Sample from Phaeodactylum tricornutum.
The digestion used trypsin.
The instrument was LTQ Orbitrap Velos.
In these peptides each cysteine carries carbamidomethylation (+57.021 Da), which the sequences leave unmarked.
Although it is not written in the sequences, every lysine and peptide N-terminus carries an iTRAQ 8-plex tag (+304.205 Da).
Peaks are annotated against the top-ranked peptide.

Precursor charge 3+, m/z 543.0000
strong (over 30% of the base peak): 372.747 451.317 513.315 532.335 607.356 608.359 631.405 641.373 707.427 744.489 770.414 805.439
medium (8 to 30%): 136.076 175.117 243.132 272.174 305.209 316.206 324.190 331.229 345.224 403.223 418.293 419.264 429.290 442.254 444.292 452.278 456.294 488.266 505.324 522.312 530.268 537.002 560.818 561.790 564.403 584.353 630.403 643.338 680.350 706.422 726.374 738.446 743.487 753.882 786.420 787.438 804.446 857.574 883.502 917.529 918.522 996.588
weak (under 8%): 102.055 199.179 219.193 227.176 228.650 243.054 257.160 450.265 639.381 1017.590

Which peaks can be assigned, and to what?
y1 (175.12), y4 (456.29), y4^2 (228.65), y5 (513.32), y5^2 (257.16), y6 (584.35), y7 (641.37), y8 (770.41), y9 (883.50), y9^2 (442.25), y10 (996.59), b2 (532.34), b3 (631.41), b4 (744.49), b5 (857.57), prec-18^3 (537.00), E immonium (102.06)

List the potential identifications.
1) NLVLLEGAGPLAR, 99%

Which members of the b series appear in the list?
b2, b3, b4 and b5.

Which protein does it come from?
AB hydrolase-1 domain-containing protein (PHATRDRAFT_45778, B7FYM6), residues 185 to 197.

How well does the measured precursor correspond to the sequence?
Referenced to the computed m/z of 542.9997, the error is +0.6 ppm.

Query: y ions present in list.
y1, y4, y5, y6, y7, y8, y9 and y10.